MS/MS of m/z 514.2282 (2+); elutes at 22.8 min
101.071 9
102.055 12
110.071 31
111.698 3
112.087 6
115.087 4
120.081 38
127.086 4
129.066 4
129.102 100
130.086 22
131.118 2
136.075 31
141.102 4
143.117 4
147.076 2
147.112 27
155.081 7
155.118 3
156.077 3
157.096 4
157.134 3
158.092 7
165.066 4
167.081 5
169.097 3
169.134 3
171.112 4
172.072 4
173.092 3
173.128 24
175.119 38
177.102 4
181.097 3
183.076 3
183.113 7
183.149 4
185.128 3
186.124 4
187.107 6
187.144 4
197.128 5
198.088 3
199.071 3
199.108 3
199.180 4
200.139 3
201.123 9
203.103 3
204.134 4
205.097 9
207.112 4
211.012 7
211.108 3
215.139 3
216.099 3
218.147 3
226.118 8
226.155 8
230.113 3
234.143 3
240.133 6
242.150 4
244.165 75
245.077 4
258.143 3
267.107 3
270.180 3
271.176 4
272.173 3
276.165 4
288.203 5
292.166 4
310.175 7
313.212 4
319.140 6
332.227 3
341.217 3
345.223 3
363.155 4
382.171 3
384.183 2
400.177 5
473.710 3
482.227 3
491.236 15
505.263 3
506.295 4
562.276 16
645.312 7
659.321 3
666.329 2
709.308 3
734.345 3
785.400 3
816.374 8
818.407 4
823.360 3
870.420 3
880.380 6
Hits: {"FGNM(ox)AGQMR": 0.99}
Calculated mass: 1026.4375 Da; Mass error: +4.2 ppm; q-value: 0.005; Precursor neutral mass: 1026.442 Da; Order not shown by the fragments: G6-M8
Annotation: imm(Q) = 101.071; imm(R-17) = 112.087; imm(F) = 120.081; y1-17 = 158.092; y1 = 175.119; a2 = 177.102; b2 = 205.097; b3 = 319.140; prec-64(2+) = 482.227; y4 = 491.236; y5 = 562.276; y6-64 = 645.312; y6 = 709.308; y8-64 = 816.374; y7 = 823.360; y8 = 880.380

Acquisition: Peptides were generated by digestion with trypsin. Tandem mass spectra were obtained on Q Exactive HF.